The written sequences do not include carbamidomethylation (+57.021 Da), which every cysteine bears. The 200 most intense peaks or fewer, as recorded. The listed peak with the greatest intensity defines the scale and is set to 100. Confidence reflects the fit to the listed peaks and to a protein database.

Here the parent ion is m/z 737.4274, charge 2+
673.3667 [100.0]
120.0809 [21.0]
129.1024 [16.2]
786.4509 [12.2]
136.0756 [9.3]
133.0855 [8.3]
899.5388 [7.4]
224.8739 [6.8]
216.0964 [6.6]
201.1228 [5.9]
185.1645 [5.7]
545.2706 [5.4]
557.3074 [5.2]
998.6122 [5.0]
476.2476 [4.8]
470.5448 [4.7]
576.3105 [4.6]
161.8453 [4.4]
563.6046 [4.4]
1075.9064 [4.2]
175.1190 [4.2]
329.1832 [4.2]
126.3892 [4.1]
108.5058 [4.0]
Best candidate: LSQFVILPPFQGK
Confidence in the match: 0.99
Runners-up: none close
Mods: none
Calculated monoisotopic mass: 1472.8391 Da
Precursor error: +0.8 ppm
Precursor neutral mass: 1472.840 Da
What each peak is: y5 (576.3105), y6 +P (673.3667), y7 +L (786.4509), y8 +I (899.5388), y9 +V (998.6122), b2 +LS (201.1228), b3 +Q (329.1832), b4 +F (476.2476), y1-H2O (129.1024), b5-H2O (557.3074), SQ internal (216.0964), imm. F (120.0809)

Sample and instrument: Material from Verticillium dahliae JR2 was analysed. Sample details: strain: JR2; material: mycelium; medium: simulated xylem medium; time: 2 days; extract: GFP pull-down eluate. Enzyme used for proteolysis: trypsin. The instrument was Q Exactive HF. The peak lists were processed by MaxQuant, which moves fragments of known charge to their 1+ m/z.